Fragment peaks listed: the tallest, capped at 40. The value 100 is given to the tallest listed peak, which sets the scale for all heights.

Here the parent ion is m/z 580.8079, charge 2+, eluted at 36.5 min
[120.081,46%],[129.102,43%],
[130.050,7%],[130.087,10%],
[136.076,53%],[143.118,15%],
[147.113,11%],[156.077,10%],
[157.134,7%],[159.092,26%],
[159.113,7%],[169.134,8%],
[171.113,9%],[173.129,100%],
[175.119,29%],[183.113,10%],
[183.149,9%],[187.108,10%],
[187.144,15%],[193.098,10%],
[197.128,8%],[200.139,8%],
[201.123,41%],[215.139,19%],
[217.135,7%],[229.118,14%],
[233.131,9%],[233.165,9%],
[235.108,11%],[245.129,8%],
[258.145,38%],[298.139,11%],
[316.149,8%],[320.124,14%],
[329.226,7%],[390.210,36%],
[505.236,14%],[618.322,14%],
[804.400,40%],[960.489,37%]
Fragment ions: {"175.119": "y1", "390.210": "y4", "505.236": "y5", "618.322": "y6", "804.400": "y7", "960.489": "y9", "201.123": "b2", "258.145": "b3", "183.113": "b2-H2O", "173.129": "a2", "229.118": "int ID", "159.092": "immonium W"}
Putative peptide: TVGVWIDAGSR
Conf.: high, 99%
Next best: none found
Formula: C51H81N15O16
Monoisotopic mass: 1159.5986 Da
Precursor mass error: +2.3 ppm
Share of listed intensity explained: 51%
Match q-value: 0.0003
From protein: Cytochrome b-c1 complex subunit 1, mitochondrial (Uqcrc1, Q9CZ13)
Taxon: Mus musculus

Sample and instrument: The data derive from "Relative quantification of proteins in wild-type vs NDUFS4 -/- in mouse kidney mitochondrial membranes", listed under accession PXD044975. Species: Mus musculus. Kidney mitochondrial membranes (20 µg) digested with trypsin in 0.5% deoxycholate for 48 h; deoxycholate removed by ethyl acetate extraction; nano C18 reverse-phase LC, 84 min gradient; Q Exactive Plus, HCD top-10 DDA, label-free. Digested with trypsin. Fragmentation = HCD.